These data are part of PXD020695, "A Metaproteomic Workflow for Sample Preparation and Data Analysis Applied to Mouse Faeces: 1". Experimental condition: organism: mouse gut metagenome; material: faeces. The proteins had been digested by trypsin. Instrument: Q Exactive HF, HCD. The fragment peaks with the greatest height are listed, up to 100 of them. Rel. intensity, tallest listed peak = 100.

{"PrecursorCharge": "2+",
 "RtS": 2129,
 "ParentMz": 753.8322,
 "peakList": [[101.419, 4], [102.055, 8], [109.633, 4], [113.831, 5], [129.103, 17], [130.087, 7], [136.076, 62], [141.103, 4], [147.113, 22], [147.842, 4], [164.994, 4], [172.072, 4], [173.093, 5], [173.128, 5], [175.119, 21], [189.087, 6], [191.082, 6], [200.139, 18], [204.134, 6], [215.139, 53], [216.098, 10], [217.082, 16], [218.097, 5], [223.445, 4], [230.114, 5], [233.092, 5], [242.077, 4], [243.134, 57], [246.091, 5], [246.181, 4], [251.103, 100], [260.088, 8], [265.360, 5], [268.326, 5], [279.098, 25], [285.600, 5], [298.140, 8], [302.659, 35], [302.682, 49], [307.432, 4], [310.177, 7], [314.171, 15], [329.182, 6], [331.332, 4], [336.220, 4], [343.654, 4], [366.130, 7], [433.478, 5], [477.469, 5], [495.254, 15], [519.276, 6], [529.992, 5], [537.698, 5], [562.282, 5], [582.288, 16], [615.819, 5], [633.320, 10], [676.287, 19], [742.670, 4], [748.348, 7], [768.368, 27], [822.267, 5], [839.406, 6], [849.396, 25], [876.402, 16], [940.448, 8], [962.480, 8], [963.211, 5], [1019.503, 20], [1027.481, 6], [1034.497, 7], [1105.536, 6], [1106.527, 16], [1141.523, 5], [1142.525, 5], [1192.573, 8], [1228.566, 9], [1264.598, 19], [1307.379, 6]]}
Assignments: 147.11 = y1 +K | 310.18 = y2 +Y | 495.25 = y4 +GQ | 582.29 = y5 +S | 768.37 = y6 +W | 839.41 = y7 +A | 940.45 = y8 +T | 1027.48 = y9 +S | 1141.52 = y11 +GG | 1228.57 = y12 +S | 279.10 = b2 +DY | 366.13 = b3 +S | 129.10 = y1-18 | 130.09 = y1-17 | 251.10 = a2 | 136.08 = imm Y | 1142.53 = y11 13C
Suggested sequence: DYSGGSTAWSGQYK (prob. 0.99)
PTMs: none
Calculated monoisotopic mass: 1505.6423 Da
Intensity explained: 35%
Bonds covered: 10 of 13
Measured neutral mass: 1505.650 Da
Stretches of unproven order: D1-Y2, G11-Q12